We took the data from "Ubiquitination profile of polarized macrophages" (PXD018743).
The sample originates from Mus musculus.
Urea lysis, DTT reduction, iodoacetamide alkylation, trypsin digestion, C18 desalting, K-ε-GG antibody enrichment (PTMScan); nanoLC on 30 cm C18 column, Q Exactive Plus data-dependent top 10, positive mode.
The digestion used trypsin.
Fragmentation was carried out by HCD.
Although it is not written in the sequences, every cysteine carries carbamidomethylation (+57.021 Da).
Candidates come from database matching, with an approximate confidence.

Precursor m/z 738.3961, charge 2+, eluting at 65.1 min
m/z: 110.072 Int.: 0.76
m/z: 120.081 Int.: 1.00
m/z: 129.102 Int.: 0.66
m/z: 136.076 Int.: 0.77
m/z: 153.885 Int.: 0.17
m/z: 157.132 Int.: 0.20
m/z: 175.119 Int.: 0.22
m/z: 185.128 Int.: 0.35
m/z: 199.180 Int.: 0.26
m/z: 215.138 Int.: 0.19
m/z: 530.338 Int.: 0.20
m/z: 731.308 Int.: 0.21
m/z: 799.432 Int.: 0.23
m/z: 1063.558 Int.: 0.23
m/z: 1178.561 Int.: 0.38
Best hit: AIIDEFEQK(+114.04)LR [confident, 99%]
Modifications: a diglycine remnant of ubiquitin on K9; Theoretical neutral mass: 1474.7780 Da; Mass error: -0.2 ppm; Share of listed intensity explained: 44%; Protein match: Condensin complex subunit 1 (Ncapd2, Q8K2Z4); Order taken from the database: A1-I2, E5-Q8, K9-L10
Matched peaks: imm(F) = 120.081, a2 = 157.132, y1 = 175.119, b2 = 185.128, y3 = 530.338, y7 = 1063.558, y8 = 1178.561